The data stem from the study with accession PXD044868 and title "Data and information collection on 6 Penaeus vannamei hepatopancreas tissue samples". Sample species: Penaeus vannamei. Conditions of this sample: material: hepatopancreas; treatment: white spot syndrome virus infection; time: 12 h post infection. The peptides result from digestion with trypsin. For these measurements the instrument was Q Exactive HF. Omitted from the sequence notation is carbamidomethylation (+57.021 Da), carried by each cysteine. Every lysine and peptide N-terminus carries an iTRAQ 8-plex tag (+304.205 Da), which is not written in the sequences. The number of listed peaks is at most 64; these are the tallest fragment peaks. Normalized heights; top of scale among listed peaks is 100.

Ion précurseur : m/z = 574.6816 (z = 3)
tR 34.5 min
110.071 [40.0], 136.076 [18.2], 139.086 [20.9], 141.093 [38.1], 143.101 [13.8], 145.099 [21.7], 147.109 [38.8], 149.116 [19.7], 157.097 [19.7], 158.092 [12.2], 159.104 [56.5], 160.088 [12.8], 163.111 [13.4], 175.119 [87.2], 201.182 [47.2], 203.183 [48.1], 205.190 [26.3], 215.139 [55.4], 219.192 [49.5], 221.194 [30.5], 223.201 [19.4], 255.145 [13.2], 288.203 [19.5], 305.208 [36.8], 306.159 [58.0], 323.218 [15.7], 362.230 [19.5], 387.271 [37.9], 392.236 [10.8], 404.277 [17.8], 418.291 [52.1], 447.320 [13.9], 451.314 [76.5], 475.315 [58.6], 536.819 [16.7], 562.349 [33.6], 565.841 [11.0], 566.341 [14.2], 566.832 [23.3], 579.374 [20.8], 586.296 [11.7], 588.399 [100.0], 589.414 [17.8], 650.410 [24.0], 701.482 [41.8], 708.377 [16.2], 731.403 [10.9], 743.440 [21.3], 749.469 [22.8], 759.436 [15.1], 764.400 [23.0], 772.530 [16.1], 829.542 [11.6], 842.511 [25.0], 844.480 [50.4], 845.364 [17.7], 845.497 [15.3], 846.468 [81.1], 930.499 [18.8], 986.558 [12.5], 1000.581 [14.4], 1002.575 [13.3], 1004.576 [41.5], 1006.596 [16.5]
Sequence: GILIAGNEAQK
Match confidence: confident
Modifications: only the fixed ones
Elemental formula: C62[13C]14H132N20[15N]2O22
Theoretical neutral mass: 1721.0297 Da
Bonds covered: 8 of 10
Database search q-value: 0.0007
Taxon: Penaeus vannamei
Measured neutral mass: 1721.023 Da
Annotation: y1 (451.314), y2 (579.374), y3 (650.410), b1 (362.230), b2 (475.315), b3 (588.399), b4 (701.482), b6 (829.542), y2-NH3 (562.349), a2 (447.320)